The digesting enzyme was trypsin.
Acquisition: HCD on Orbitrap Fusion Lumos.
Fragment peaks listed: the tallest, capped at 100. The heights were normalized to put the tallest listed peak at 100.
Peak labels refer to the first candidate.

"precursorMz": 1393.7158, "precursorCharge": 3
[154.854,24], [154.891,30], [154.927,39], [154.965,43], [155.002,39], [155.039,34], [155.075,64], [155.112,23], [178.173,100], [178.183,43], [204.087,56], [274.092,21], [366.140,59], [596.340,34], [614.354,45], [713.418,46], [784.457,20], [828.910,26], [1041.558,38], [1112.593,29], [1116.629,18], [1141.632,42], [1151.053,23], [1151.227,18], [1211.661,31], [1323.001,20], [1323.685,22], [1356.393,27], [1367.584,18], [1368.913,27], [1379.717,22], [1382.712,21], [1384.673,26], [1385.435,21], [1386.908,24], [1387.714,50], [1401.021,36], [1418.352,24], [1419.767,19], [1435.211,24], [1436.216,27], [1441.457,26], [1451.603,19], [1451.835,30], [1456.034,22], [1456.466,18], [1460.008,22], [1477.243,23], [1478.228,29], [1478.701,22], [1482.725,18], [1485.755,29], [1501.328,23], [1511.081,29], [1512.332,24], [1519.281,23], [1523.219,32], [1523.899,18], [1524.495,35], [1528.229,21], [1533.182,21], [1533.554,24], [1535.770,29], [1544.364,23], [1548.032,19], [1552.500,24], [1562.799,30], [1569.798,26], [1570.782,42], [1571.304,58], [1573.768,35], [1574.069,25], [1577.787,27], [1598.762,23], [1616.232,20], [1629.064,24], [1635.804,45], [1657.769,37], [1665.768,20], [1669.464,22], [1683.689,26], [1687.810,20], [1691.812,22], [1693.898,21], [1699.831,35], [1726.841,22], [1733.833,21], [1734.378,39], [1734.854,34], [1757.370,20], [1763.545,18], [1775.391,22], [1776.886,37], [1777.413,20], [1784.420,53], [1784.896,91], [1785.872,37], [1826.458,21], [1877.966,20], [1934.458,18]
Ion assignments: [(1141.632, "y11+"), (828.910, "y16++"), (1569.798, "y30++"), (1733.833, "y33++"), (614.354, "b6+"), (713.418, "b7+"), (784.457, "b8+"), (1041.558, "b10+"), (1112.593, "b11+"), (1211.661, "b12+"), (1775.391, "b35++"), (1482.725, "y14-H2O+"), (596.340, "b6-H2O+"), (1387.714, "parent-H2O+++")]
Proposed sequence: TLVNSVVAQEAVTQIVEVGTM(ox)VTHVGDEN(deam)GQAAIAEEKPK
Certainty: tentative
Observed mass: 4178.126 Da